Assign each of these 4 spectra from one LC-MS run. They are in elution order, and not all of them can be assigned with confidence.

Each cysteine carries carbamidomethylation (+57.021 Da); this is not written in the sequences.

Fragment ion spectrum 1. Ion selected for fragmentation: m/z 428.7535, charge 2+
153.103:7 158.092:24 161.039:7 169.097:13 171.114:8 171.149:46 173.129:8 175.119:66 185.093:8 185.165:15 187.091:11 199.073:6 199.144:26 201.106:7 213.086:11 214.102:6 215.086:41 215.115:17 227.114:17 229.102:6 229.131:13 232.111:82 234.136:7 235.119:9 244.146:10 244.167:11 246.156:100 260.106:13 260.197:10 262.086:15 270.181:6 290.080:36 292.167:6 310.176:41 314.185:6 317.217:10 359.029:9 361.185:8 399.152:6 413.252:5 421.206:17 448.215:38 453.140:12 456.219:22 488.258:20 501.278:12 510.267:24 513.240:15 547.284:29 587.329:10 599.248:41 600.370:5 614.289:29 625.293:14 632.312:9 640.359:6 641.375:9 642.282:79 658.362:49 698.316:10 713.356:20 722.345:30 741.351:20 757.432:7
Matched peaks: no assignments
Best candidate: unidentified

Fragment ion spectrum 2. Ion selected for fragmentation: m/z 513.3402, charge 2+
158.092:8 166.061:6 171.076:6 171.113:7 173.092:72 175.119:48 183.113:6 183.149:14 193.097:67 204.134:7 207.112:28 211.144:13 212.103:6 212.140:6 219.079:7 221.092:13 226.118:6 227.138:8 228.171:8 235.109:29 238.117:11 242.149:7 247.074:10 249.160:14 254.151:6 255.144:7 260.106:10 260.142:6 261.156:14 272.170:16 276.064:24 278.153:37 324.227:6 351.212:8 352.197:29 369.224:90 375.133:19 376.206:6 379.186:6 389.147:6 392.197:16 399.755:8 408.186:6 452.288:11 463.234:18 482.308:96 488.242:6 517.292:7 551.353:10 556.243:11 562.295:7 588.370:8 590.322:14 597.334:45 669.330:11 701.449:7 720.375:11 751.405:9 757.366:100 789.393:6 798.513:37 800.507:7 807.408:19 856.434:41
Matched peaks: {"588.370": "y5", "701.449": "y6 +L", "798.513": "y7 +P", "399.755": "y7^2+", "228.171": "b2 +VK", "211.144": "b2-NH3"}
Best candidate: VKPLLQVTK
Match probability: 35%
Next best: something unlisted (65%)

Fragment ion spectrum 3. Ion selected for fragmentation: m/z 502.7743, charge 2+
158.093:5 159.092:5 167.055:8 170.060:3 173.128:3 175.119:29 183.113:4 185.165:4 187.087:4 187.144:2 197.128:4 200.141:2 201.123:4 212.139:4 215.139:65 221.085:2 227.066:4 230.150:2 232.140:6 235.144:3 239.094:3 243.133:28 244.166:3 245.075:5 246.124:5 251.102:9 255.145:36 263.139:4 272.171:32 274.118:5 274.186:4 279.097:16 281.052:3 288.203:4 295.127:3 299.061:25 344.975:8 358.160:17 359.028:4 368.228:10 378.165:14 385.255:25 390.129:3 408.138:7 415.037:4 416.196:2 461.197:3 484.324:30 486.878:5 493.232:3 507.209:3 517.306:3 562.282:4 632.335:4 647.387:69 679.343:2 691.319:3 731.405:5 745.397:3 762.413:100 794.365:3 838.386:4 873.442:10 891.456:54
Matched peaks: {"175.119": "y1 +R", "272.171": "y2 +P", "385.255": "y3 +L", "484.324": "y4 +V", "647.387": "y5 +Y", "762.413": "y6 +D", "891.456": "y7 +E", "243.133": "b2 +IE", "358.160": "b3 +D", "158.093": "y1-NH3", "255.145": "y2-NH3", "368.228": "y3-NH3", "873.442": "y7-H2O", "215.139": "a2", "227.066": "int(ED-H2O)", "235.144": "int(YV-CO)", "245.075": "int(ED)", "251.102": "int(DY-CO)", "263.139": "int(YV)", "279.097": "int(DY)", "378.165": "int(DYV)", "390.129": "int(EDY-H2O)", "408.138": "int(EDY)", "507.209": "int(EDYV)"}
Best candidate: IEDYVLPR
Match probability: 99%

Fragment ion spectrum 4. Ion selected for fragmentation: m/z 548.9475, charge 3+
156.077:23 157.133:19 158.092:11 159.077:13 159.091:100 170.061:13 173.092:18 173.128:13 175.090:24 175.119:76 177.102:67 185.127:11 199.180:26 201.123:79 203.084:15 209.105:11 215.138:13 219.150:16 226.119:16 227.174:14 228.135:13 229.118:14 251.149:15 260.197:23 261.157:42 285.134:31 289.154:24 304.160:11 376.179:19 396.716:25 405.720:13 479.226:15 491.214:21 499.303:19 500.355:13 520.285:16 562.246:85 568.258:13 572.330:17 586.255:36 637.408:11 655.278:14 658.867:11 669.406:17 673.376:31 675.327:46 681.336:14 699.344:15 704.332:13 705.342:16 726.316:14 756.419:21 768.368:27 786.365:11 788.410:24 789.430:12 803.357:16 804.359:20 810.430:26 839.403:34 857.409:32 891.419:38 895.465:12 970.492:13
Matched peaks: {"261.157": "y2 +NK", "376.179": "y3 +D", "491.214": "y4 +D", "562.246": "y5 +A", "675.327": "y6 +L", "788.410": "y7 +L", "285.134": "b2 +FH", "586.255": "b5 +TEA", "699.344": "b6 +L", "786.365": "b7 +S", "857.409": "b8 +A", "970.492": "b9 +L", "568.258": "b5-H2O", "681.336": "b6-H2O", "768.368": "b7-H2O", "839.403": "b8-H2O"}
Best candidate: FHTEALSALLADDNK
Match probability: 99%

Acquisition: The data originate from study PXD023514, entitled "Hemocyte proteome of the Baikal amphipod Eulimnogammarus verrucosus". Descriptive proteome of circulating hemocytes from the Lake Baikal endemic amphipod Eulimnogammarus verrucosus, to catalogue hemocyte proteins including immune-related ones. Two protein extracts were prepared, one with and one without SDS to improve membrane protein recovery, each measured in three technical replicates. Hemocyte protein extracted in Tris buffer with PMSF and protease inhibitors (with or without 0.2% SDS), TCA/acetone precipitation, trypsin digestion, ZipTip desalting, 120 min LC gradient on Q Exactive Orbitrap. Conditions of this sample: organism: Eulimnogammarus verrucosus; material: hemocytes. Enzymatic digestion was performed using trypsin. Data were collected on Q Exactive.